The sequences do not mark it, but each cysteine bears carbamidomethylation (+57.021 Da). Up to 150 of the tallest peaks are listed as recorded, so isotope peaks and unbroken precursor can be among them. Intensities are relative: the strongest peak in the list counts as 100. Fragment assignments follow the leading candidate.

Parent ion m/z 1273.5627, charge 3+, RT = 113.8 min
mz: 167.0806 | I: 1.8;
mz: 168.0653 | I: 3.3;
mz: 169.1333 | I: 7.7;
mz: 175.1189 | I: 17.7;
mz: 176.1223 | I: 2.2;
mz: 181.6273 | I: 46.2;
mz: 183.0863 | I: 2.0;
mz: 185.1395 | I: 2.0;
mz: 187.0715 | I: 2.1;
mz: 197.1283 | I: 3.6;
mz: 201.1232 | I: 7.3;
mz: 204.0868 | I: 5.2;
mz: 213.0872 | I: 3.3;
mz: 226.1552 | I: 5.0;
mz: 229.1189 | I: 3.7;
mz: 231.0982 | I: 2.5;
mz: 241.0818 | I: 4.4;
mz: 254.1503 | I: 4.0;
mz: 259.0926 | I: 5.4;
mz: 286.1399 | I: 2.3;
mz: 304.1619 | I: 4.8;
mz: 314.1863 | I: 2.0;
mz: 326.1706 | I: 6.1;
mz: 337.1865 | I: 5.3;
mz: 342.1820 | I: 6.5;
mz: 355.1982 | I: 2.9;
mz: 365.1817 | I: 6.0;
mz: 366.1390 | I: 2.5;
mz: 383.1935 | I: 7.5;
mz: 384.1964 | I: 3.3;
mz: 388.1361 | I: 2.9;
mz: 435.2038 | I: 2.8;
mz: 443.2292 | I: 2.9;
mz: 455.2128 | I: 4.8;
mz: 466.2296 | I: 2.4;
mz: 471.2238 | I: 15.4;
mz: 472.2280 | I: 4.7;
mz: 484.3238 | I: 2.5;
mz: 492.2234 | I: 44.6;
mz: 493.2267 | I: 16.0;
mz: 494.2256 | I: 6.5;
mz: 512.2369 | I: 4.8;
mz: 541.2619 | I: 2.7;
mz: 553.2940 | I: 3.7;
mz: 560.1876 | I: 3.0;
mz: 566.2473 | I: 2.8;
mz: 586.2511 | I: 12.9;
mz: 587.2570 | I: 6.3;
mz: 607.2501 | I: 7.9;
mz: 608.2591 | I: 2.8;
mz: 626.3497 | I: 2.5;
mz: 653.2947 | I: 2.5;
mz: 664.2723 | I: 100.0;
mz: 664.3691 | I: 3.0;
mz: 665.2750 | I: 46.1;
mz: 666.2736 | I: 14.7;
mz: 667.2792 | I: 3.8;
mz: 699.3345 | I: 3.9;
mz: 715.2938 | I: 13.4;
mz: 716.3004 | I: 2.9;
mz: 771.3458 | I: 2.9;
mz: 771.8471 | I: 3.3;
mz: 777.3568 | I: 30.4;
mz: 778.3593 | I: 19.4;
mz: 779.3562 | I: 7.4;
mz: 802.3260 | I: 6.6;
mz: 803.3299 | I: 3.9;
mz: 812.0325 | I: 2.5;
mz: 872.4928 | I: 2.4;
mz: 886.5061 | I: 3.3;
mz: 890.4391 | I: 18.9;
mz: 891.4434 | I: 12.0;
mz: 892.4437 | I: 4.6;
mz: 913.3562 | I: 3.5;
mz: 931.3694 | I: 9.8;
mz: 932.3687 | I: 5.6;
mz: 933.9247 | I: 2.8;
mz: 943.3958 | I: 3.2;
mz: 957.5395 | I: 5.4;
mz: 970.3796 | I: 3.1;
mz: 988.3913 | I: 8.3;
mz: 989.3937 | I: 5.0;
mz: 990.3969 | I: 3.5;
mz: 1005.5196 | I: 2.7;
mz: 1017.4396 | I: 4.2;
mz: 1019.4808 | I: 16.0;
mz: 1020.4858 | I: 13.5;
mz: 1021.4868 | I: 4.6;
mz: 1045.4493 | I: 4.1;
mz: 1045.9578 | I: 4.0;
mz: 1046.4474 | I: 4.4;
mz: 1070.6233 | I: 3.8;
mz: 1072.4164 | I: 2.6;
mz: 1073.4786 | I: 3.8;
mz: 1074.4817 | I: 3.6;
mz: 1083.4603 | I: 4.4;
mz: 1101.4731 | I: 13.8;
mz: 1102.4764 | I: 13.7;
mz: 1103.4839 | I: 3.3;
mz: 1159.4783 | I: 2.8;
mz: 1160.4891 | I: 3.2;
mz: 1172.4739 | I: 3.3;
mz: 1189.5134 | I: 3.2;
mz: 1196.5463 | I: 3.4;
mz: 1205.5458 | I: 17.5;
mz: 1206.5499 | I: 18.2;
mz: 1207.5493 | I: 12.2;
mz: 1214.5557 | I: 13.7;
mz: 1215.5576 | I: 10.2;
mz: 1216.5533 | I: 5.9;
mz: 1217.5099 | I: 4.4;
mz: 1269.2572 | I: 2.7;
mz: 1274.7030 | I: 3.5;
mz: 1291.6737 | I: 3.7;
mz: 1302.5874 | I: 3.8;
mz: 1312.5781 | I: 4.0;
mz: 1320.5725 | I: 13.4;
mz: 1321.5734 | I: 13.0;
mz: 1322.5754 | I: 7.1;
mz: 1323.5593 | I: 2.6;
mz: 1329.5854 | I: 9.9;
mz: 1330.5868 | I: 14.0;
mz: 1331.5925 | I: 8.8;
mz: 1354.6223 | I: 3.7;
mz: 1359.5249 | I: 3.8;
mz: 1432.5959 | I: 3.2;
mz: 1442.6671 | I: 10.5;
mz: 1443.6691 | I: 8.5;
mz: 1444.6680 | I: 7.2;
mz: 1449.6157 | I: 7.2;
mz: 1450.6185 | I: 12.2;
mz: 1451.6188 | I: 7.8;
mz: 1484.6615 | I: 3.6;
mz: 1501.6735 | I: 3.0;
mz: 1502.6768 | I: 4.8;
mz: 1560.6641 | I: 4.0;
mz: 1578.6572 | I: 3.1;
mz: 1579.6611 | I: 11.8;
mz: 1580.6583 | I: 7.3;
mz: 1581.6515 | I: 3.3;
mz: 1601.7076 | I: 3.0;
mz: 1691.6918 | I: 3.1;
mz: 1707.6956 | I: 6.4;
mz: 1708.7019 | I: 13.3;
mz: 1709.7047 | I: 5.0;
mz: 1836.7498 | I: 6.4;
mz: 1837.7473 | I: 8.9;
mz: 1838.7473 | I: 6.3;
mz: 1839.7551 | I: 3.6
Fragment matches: [(664.2723, "y(6)"), (665.2750, "y(6) M+1"), (492.2234, "y(4)"), (777.3568, "y(7)"), (778.3593, "y(7) M+1"), (890.4391, "y(8)"), (1206.5499, "y(11) M+1"), (175.1189, "y(1)"), (1205.5458, "y(11)"), (1019.4808, "y(9)"), (493.2267, "y(4) M+1"), (471.2238, "int PPFE"), (666.2736, "y(6) M+2"), (1330.5868, "y(25)++"), (1020.4858, "y(9) M+1"), (715.2938, "int PPFEDE"), (1320.5725, "y(12)"), (1321.5734, "y(12) M+1"), (586.2511, "int PPFED"), (1450.6185, "y(13) M+1"), (1207.5493, "y(11) M+2"), (891.4434, "y(8) M+1"), (1442.6671, "b(13)"), (1329.5854, "b(12)"), (1837.7473, "y(16) M+1"), (1443.6691, "b(13) M+1"), (607.2501, "y(5)"), (1451.6188, "y(13) M+2"), (169.1333, "int PV-CO"), (383.1935, "int EGPV"), (779.3562, "y(7) M+2"), (201.1232, "a(2)"), (1449.6157, "y(13)"), (1444.6680, "b(13) M+2"), (1322.5754, "y(12) M+2"), (494.2256, "y(4) M+2"), (342.1820, "int PPF"), (1836.7498, "y(16)"), (1707.6956, "y(15)"), (587.2570, "int PPFED M+1"), (1838.7473, "y(16) M+2"), (326.1706, "b(3)"), (259.0926, "int EE"), (304.1619, "y(2)"), (455.2128, "int PVEE"), (472.2280, "int PPFE M+1"), (892.4437, "y(8) M+2"), (1021.4868, "y(9) M+2"), (241.0818, "int EE-H2O"), (1045.4493, "y(19)++"), (254.1503, "int GPV"), (1045.9578, "y(19)++ M+1"), (1560.6641, "y(29)++"), (699.3345, "b(6)"), (667.2792, "y(6) M+3"), (229.1189, "b(2)"), (197.1283, "int PV"), (1839.7551, "y(16) M+3"), (384.1964, "int EGPV M+1"), (213.0872, "int TE-H2O"), (943.3958, "b(8)"), (1432.5959, "y(13)-NH3"), (1160.4891, "y(21)++"), (1578.6572, "y(14)"), (388.1361, "int EEE"), (716.3004, "int PPFEDE M+1"), (435.2038, "y(3)"), (608.2591, "y(5) M+1"), (566.2473, "y(10)-NH3++"), (1159.4783, "b(10)"), (231.0982, "int TE"), (286.1399, "int IGD"), (176.1223, "y(1) M+1"), (187.0715, "int EG")]
Candidates:
1) DLPPFEDESEGLLGTEGPVEEEEDGEELIGDGMER | almost certain, 99%
Molecular formula: C160H244N38O68S; Explained intensity: 66%; Bond coverage: 24 of 34; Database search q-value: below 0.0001; Order not fixed by the main ion series: D1-L2, P4-E6, D7-E8, S9-E10, G11-L12, T15-E16, G17-V19, G25-E26

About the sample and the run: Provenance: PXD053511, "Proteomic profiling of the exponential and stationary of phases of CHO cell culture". Origin (species): Cricetulus griseus. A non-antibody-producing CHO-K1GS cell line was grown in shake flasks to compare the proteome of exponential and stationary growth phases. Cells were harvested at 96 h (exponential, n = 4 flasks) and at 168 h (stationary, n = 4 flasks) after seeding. Sample conditions: strain: CHO-K1GS (non-antibody producing); material: cell pellet; medium: CD FortiCHO with 4 mM L-glutamine; treatment: cycloheximide before harvest; dose: 100 µg/ml for 5 min; time: 96 h (exponential phase). Proteolysis: trypsin. Spectra from Orbitrap Eclipse, fragmentation method HCD.